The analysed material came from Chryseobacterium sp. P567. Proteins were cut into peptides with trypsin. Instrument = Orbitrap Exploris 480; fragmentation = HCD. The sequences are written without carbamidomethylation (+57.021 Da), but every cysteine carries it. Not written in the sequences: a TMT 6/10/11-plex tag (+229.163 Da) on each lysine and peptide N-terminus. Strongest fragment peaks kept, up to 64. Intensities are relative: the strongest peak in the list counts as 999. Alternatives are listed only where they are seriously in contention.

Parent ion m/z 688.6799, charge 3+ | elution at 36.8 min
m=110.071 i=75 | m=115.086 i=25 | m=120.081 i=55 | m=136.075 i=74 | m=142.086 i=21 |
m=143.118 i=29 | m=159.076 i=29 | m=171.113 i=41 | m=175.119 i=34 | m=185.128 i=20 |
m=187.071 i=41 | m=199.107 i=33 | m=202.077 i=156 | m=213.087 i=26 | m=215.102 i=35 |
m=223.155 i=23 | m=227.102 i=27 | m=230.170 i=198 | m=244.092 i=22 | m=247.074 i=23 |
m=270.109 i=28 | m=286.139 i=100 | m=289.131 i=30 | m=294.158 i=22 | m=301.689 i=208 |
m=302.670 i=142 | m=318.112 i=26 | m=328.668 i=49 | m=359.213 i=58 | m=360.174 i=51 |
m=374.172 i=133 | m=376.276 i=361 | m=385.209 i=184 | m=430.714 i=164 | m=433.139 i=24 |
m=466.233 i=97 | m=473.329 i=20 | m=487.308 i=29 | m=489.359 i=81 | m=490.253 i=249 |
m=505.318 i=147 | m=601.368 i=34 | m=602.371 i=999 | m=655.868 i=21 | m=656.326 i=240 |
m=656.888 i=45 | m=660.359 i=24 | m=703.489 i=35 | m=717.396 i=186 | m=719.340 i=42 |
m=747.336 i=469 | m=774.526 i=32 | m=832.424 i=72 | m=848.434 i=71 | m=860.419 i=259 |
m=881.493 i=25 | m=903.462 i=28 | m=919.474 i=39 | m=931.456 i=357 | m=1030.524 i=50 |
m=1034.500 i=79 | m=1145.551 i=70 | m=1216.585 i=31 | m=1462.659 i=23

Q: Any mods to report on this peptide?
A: No, there is none to report.

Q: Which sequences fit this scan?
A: EMPCLAVDAMDPEK
Probability correct: 99%

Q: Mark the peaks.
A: 143.118 is int(AV-CO), 159.076 is int(DA-CO), 171.113 is int(AV), 185.128 is int(LA), 187.071 is int(DA), 199.107 is int(PE-CO), 213.087 is int(DP), 215.102 is int(VD), 227.102 is int(PE), 230.170 is tag ion, 247.074 is int(MD), 286.139 is int(AVD), 301.689 is y3 2+, 318.112 is int(DAM), 359.213 is b1, 376.276 is y1, 433.139 is int(DAMD), 487.308 is y2-H2O, 490.253 is b2, 505.318 is y2, 602.371 is y3, 717.396 is y4, 719.340 is a4, 747.336 is b4, 832.424 is a5, 848.434 is y5, 860.419 is b5, 903.462 is a6, 919.474 is y6, 931.456 is b6, 1030.524 is b7, 1034.500 is y7, 1145.551 is b8, 1216.585 is b9, 1462.659 is b11

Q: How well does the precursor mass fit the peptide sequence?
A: Compared with the calculated m/z (688.6787), the error amounts to +1.7 ppm.

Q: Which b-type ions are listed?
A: b1, b2, b4, b5, b6, b7, b8, b9 and b11.

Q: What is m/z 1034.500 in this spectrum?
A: m/z 1034.500 = y7; the last 7 residues (DAMDPEK), charge 1+.

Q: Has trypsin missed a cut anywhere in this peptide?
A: No, none.